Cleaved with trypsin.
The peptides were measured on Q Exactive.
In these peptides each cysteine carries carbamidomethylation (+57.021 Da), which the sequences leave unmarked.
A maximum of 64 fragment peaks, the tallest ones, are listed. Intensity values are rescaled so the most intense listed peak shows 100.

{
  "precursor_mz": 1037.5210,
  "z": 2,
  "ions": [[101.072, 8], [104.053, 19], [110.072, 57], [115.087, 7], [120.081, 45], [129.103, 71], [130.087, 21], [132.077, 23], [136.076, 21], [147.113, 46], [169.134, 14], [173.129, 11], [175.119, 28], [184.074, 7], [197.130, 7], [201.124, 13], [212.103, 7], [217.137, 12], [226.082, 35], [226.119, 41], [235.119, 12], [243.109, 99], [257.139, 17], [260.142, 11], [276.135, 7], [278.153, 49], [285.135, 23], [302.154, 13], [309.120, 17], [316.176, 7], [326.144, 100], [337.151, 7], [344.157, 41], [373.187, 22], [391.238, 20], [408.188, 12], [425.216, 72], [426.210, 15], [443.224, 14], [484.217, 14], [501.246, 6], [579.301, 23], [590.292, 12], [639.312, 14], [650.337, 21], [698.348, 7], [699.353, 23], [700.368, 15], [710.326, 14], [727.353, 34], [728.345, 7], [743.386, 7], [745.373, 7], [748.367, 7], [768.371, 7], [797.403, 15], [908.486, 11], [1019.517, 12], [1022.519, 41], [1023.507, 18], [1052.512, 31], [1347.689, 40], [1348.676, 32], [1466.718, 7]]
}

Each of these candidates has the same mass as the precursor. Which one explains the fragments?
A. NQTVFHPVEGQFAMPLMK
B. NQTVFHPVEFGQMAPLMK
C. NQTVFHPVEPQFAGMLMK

Option C: NQTVFHPVEPQFAGMLMK. Matches (b and y ions) = 12 for A, 11 for B and 16 for C.

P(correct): 0.99
Annotation: imm. Q = 101.072; imm. M = 104.053; imm. H = 110.072; imm. F = 120.081; y1-18 = 129.103; y1-17 = 130.087; y1 = 147.113; int. PV-28 = 169.134; int. TV-28 = 173.129; int. PV = 197.130; int. TV = 201.124; b2-17 = 226.082; int. PQ = 226.119; int. HP = 235.119; b2 = 243.109; int. FH-28 = 257.139; y2-18 = 260.142; int. QF = 276.135; y2 = 278.153; int. FH = 285.135; int. GML = 302.154; b3-18 = 326.144; b3 = 344.157; int. PQF = 373.187; y3 = 391.238; b4-18 = 425.216; b4 = 443.224; int. PQFAG = 501.246; y5 = 579.301; b5 = 590.292; b11(2+) = 639.312; y6 = 650.337; int. PVEPQF = 698.348; a6 = 699.353; b6-17 = 710.326; b6 = 727.353; b13(2+) = 748.367; b14-17(2+) = 768.371; y7 = 797.403; y9 = 1022.519; b9 = 1052.512; y12 = 1347.689; y13-18 = 1466.718